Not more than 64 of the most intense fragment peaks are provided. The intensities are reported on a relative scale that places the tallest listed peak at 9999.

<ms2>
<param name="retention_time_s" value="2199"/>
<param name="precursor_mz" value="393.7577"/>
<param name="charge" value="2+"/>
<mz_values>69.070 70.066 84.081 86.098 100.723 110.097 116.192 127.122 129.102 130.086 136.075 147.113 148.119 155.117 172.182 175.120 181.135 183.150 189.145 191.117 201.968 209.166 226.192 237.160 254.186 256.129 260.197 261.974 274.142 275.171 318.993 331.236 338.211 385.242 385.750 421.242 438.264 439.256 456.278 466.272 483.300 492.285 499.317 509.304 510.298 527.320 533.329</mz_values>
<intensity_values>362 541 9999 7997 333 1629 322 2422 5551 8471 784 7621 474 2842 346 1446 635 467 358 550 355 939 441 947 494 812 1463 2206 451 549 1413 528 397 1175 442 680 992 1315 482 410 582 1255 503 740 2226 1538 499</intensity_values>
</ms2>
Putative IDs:
#1 [Delta:H(2)C(2)]-KVTTAIK | 90%
Matched intensity: 77% | Bond coverage: 5 of 6 | Protein match: Small ribosomal subunit protein bS18 (rpsR, P66472) | Order not shown by the fragments: none
Assigned peaks:
84.08 → Imm-K-NH3
86.10 → Imm-L/I
127.12 → a1
129.10 → y1-H2O
130.09 → y1-NH3
147.11 → y1
155.12 → b1
226.19 → a2
237.16 → b2-NH3
254.19 → b2
256.13 → int TTA-H2O
260.20 → y2
274.14 → int TTA
331.24 → y3
338.21 → b3-NH3
385.24 → prec-NH3++
438.26 → b4-H2O
439.26 → b4-NH3
456.28 → b4
509.30 → b5-H2O
510.30 → b5-NH3
527.32 → b5
533.33 → y5

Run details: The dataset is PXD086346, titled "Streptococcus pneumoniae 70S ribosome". Organism: Streptococcus pneumoniae TIGR4. Recorded for this sample: strain: TIGR4; material: purified 70S ribosome; extract: in-gel trypsin digest, three gel slices. Digest: trypsin. Analysis was carried out on Q Exactive HF.